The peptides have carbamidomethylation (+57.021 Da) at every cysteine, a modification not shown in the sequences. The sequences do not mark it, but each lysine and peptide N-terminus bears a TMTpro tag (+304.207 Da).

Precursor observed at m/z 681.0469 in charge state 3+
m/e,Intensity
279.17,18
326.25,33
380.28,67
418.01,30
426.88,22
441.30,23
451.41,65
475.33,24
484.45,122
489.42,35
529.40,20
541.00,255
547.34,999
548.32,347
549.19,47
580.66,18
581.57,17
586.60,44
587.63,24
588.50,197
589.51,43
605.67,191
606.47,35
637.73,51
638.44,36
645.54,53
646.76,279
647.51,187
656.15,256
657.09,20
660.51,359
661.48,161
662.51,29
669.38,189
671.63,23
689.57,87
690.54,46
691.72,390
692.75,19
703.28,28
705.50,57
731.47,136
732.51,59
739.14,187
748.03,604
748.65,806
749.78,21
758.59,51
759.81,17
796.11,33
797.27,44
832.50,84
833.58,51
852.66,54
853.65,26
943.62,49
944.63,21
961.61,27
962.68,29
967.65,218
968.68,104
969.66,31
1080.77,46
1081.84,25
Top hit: ALVTYDLETAIPSSTR (confidence 99%)
Chemical formula: C84[13C]7H150N20[15N]2O30 | Theoretical neutral mass: 2040.1064 Da | Error: +6.1 ppm | Bonds covered: 10 of 15 | Source protein: Serine-protein kinase ATM (ATM, Q13315) | Protein positions: 2045-2060 | Protein's organism: Homo sapiens | Residues whose order the peaks leave open: A1-L2, P12-R16
Peak labels:
y5 547.34
y6 660.51
y7 731.47
y8 832.50
y9 961.61
b2 489.42
b3 588.50
b4 689.57
b5 852.66
b6 967.65
b6^2 484.45
b7 1080.77
b7^2 541.00
b8^2 605.67
b9^2 656.15
b10^2 691.72
b11^2 748.03
b11-18^2 739.14
y5 iso1 548.32
b3 iso1 589.51
y6 iso1 661.48
b4 iso1 690.54
y7 iso1 732.51
b5 iso1 853.65
b6 iso1 968.68
b7 iso1 1081.84

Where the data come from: Origin (species): Homo sapiens. Conditions of this sample: strain: Ramos; material: cells. Proteins were proteolysed with trypsin. The experiment used CID for fragmentation. Expect fragment mass errors of up to 0.5 m/z.